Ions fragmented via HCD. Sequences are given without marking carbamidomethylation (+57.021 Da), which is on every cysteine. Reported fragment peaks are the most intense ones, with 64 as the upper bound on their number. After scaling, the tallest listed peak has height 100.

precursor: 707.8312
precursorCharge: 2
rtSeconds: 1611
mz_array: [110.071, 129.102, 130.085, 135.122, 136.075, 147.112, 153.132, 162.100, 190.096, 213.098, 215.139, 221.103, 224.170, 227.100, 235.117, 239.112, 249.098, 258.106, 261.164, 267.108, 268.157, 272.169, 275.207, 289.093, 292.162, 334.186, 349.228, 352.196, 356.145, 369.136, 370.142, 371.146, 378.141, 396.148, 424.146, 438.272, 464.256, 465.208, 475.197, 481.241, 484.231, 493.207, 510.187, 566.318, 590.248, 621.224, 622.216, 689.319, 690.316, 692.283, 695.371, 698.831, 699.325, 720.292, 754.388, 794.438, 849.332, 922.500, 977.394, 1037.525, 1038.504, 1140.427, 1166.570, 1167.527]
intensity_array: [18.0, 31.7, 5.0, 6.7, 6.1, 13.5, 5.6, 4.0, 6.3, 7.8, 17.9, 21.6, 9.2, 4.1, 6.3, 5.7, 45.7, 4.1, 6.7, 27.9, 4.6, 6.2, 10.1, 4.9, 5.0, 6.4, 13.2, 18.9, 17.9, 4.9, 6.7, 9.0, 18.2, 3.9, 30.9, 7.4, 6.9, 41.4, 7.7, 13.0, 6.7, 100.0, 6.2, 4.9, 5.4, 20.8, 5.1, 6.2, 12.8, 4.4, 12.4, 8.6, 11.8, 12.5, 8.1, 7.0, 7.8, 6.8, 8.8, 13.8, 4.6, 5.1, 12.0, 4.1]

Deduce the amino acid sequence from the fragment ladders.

With m/z 707.8312 and charge 2+, the precursor has a neutral mass of 1413.648 Da.

Beginning at water plus a proton (19.018), read the y ions from the C-terminus:
y1 147.112: +128.094 = K
y2 275.207: +128.095 = K
y3 438.272: +163.065 = Y
y5 695.371: +257.099 = tentatively A + W, or C(+57.02) + P, or E + Q, order unknown
y6 794.438: +99.067 = V
y7 922.500: +128.062 = Q
y8 1037.525: +115.025 = D
y9 1166.570: +129.045 = E
Step from the last y ion to MH+: 248.09 = tentatively M(+15.99) + T, order unknown

b series, N-terminal residue first, counted from a proton (1.007):
b2 249.098: +248.091 = tentatively M(+15.99) + T, order unknown
b3 378.141: +129.043 = E
b5 621.224: +243.083 = tentatively D + Q, or E + N, or G + W, order unknown
b6 720.292: +99.068 = V
b7 849.332: +129.040 = E
b8 977.394: +128.062 = Q
Interval from the last b ion to the full peptide (MH+ less H2O): 419.25 = an unread stretch

Sequence with mass gaps: <248.091>EDQVEQYKK.

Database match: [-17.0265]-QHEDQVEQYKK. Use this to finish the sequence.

248.091 = [-17.0265]-QH (calculated 248.091)
Its calculated mass is 1413.652 Da, and the precursor gives 1413.648.

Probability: 0.99
Ions assigned: 147.112: y1, 275.207: y2, 438.272: y3, 695.371: y5, 794.438: y6, 922.500: y7, 1037.525: y8, 1166.570: y9, 249.098: b2, 378.141: b3, 621.224: b5, 720.292: b6, 849.332: b7, 977.394: b8, 129.102: y1-H2O, 130.085: y1-NH3, 221.103: a2, 698.831: p-H2O++, 699.325: p-NH3++, 110.071: imm(H), 136.075: imm(Y)